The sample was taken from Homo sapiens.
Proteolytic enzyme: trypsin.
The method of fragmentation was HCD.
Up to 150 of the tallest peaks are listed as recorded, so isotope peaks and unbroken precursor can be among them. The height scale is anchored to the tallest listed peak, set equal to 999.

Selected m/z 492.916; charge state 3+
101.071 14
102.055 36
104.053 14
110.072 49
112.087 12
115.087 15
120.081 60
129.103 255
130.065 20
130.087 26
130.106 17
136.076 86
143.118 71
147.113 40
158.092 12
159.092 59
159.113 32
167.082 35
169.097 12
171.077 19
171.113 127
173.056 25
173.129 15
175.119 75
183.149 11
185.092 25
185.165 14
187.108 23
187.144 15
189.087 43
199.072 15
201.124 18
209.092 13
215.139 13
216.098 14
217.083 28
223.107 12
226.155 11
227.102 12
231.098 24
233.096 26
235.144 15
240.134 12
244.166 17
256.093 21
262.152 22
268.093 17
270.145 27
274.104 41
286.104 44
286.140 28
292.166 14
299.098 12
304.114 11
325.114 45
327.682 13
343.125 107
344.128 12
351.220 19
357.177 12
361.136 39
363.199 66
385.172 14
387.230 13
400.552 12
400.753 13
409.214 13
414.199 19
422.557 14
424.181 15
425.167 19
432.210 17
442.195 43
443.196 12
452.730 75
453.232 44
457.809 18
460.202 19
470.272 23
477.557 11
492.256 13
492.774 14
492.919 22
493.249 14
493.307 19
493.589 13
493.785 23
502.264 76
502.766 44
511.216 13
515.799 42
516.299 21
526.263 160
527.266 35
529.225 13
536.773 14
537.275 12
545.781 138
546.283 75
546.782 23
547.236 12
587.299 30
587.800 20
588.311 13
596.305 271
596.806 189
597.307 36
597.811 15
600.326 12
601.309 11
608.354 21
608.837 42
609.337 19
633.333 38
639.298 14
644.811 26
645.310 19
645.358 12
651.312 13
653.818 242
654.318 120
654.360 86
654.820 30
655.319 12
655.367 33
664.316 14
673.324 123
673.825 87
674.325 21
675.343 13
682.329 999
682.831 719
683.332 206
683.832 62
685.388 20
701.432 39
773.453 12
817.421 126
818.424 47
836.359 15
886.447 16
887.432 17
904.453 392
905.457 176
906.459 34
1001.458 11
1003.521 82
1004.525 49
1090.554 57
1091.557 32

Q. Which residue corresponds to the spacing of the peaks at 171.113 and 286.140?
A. The match is aspartate (D): gap 115.027, residue mass 115.027.

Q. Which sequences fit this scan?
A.
1) IGDTSVSYKYTSR, probability 0.99

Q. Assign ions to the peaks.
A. {"112.087": "imm(R-NH3)", "136.076": "imm(Y)", "143.118": "a2", "158.092": "y1-NH3", "159.113": "SV-CO internal", "169.097": "SV-H2O internal", "171.077": "TS-H2O internal", "171.113": "b2", "173.056": "GD internal", "175.119": "y1", "187.108": "SV internal", "189.087": "TS internal", "199.072": "DT-H2O internal", "217.083": "DT internal", "256.093": "GDT-H2O internal", "262.152": "y2", "274.104": "GDT internal", "286.104": "DTS-H2O internal", "286.140": "b3", "292.166": "YK internal", "304.114": "DTS internal", "327.682": "y5^2", "361.136": "GDTS internal", "363.199": "y3", "409.214": "y6^2", "452.730": "y7^2", "453.232": "y7^2 isotope", "492.919": "p^3", "502.264": "y8^2", "502.766": "y8^2 isotope", "526.263": "y4", "527.266": "y4 isotope", "536.773": "y9-H2O^2", "537.275": "y9-H2O^2 isotope", "545.781": "y9^2", "546.283": "y9^2 isotope", "546.782": "y9^2 2nd isotope", "587.299": "y10-H2O^2", "587.800": "y10-H2O^2 isotope", "596.305": "y10^2", "596.806": "y10^2 isotope", "597.307": "y10^2 2nd isotope", "597.811": "y10^2 3rd isotope", "644.811": "y11-H2O^2", "645.310": "y11-H2O^2 isotope", "653.818": "y11^2", "654.318": "y11^2 isotope", "654.360": "y5", "654.820": "y11^2 2nd isotope", "655.319": "y11^2 3rd isotope", "655.367": "y5 isotope", "673.324": "y12-H2O^2", "673.825": "y12-H2O^2 isotope", "674.325": "y12-H2O^2 2nd isotope", "682.329": "y12^2", "682.831": "y12^2 isotope", "683.332": "y12^2 2nd isotope", "683.832": "y12^2 3rd isotope", "817.421": "y6", "818.424": "y6 isotope", "886.447": "y7-H2O", "887.432": "y7-NH3", "904.453": "y7", "905.457": "y7 isotope", "906.459": "y7 2nd isotope", "1003.521": "y8", "1004.525": "y8 isotope", "1090.554": "y9", "1091.557": "y9 isotope"}